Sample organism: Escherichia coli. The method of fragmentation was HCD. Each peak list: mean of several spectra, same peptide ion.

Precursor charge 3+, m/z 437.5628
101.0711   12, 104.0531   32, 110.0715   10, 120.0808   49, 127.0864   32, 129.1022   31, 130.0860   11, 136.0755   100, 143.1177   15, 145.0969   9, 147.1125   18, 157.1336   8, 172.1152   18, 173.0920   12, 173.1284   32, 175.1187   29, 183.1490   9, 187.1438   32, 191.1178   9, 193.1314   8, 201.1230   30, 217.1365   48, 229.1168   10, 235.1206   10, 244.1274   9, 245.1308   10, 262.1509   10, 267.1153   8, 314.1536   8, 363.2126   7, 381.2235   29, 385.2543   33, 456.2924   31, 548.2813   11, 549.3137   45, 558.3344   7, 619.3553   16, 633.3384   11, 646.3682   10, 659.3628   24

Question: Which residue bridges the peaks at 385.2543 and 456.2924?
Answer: For a gap of 71.0381, the match is alanine (A), with residue mass 71.0371.

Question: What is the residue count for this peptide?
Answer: Its length is 12 residues.

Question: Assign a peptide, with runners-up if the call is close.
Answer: TAAVADYYAPIR, probability 0.99

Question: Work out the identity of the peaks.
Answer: 175.12 (y1); 385.25 (y3); 193.13 (y3++); 456.29 (y4); 619.36 (y5); 173.09 (b2); 244.13 (b3); 145.10 (a2); 136.08 (imm(Y))

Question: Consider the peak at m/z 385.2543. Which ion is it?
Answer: The m/z 385.2543 peak is y3, meaning the last 3 residues (PIR), charge 1+.